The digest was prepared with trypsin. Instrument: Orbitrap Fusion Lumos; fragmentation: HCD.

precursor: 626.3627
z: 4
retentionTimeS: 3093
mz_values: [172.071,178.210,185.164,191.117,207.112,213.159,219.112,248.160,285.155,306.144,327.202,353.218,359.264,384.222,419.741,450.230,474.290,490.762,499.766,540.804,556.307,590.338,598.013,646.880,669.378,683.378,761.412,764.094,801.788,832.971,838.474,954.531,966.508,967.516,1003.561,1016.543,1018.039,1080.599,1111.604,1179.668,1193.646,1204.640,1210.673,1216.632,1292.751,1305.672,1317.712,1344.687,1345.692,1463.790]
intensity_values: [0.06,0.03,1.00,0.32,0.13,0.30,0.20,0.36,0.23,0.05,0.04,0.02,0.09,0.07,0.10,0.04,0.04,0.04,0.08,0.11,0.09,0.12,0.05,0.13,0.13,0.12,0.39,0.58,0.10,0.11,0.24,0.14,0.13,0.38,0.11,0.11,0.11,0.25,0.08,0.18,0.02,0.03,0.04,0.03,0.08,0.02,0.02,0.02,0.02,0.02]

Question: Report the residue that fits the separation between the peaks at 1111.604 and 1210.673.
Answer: The spacing of 99.069 matches valine (V), whose residue mass is 99.068.

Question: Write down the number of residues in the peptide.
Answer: Number of residues: 23.

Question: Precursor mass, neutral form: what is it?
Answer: Neutral mass = 4 × (m/z − 1.00728) = 2501.422 Da.

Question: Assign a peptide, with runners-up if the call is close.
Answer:
- VINGLVDKGNTVIVIEHNLDVIK | almost certain

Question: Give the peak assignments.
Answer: y3 (359.264), y4 (474.290), y7 (838.474), y7(2+) (419.741), y8 (967.516), y9 (1080.599), y9(2+) (540.804), y10 (1179.668), y10(2+) (590.338), y11 (1292.751), y11(2+) (646.880), y16(3+) (598.013), y18(2+) (1003.561), y18(3+) (669.378), y21(3+) (764.094), y22(3+) (801.788), b2 (213.159), b3 (327.202), b4 (384.222), b11 (1111.604), b11(2+) (556.307), b12 (1210.673), b16(2+) (832.971), b12-17 (1193.646), a2 (185.164), internal-NG (172.071), internal-ING (285.155)

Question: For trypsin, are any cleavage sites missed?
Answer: 1; cleavage was missed after K8.

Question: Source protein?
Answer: UvrABC system protein A (uvrA, A0QYW4), residues 884 to 906.